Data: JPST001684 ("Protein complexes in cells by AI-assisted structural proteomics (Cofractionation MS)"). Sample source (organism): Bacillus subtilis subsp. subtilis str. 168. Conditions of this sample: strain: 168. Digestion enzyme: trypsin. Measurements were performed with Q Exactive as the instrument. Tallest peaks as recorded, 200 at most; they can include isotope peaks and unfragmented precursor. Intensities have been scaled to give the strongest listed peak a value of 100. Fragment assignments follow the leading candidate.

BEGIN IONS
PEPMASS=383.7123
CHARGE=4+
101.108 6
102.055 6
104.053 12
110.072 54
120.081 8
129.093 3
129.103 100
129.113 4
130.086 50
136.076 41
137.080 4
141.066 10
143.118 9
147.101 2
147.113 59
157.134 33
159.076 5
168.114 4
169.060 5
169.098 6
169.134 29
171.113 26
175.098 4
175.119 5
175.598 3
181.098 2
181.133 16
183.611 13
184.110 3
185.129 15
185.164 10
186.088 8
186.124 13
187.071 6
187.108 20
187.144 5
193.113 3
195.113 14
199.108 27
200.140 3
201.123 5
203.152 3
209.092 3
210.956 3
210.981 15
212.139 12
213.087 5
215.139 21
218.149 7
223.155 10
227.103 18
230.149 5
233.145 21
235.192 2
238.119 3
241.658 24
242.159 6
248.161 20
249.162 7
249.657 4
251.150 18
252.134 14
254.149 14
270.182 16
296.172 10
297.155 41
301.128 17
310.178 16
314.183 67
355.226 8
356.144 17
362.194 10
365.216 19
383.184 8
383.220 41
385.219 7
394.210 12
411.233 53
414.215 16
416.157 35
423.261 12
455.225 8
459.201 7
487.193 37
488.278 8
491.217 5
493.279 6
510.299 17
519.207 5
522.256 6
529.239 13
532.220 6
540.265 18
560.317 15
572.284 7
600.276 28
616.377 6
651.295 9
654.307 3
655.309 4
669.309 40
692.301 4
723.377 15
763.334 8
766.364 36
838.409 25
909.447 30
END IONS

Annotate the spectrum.
147.113 y1
310.178 y2
423.261 y3
560.317 y4
723.377 y5
362.194 y5^2
838.409 y6
909.447 y7
455.225 y7^2
186.124 b2
314.183 b3
411.233 b4
510.299 b5
129.103 y1-H2O
130.086 y1-NH3
168.114 b2-H2O
169.098 b2-NH3
296.172 b3-H2O
297.155 b3-NH3
394.210 b4-NH3
493.279 b5-NH3
101.108 a1
414.215 int YHI
416.157 int DYH
487.193 int ADYH
529.239 int DYHI
110.072 imm H
136.076 imm Y
137.080 imm Y+i

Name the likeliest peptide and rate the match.
KGQPVIADYHIYK
Posterior probability: 99%